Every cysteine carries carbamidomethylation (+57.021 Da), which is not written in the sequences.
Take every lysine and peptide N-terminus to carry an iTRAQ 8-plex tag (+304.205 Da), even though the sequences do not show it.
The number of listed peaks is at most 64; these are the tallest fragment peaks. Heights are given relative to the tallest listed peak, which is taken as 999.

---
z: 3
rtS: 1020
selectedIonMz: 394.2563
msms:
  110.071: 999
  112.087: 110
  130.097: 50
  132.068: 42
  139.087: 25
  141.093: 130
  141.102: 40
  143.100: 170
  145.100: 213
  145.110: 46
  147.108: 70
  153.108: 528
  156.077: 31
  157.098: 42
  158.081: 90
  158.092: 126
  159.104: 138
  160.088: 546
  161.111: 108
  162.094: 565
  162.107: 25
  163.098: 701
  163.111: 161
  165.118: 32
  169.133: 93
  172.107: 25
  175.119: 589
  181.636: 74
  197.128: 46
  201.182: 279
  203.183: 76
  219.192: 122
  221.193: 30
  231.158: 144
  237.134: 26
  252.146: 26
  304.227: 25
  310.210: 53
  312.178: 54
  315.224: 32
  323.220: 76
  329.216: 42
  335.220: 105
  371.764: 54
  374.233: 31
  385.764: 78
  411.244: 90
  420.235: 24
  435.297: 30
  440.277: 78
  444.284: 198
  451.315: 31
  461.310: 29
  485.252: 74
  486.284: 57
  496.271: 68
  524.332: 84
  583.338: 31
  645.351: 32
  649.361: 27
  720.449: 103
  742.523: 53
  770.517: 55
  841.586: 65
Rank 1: RPVIVHR
Probability: 0.95
Modifications: only the fixed ones; Theoretical neutral mass: 1179.7507 Da; Intensity explained: 32%; Taxon: Homo sapiens; Measured neutral mass: 1179.747 Da; Order not shown by the fragments: P2-V3
Matched peaks: {"Imm-H": 110.071, "Imm-R-NH3": 112.087, "y1-NH3": 158.092, "y1": 175.119, "b1++": 231.158, "internal-PVI": 310.210, "y2": 312.178, "b3++": 329.216, "b4++": 385.764, "y3": 411.244, "b5++": 435.297, "b1": 461.310, "y4": 524.332, "y6": 720.449, "a4": 742.523, "b4": 770.517}

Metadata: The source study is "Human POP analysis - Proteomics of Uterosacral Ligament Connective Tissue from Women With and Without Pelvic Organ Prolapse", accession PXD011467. organism=Homo sapiens. The sample: material: uterosacral ligament connective tissue. Digestion: trypsin. Instrument of acquisition: Q Exactive.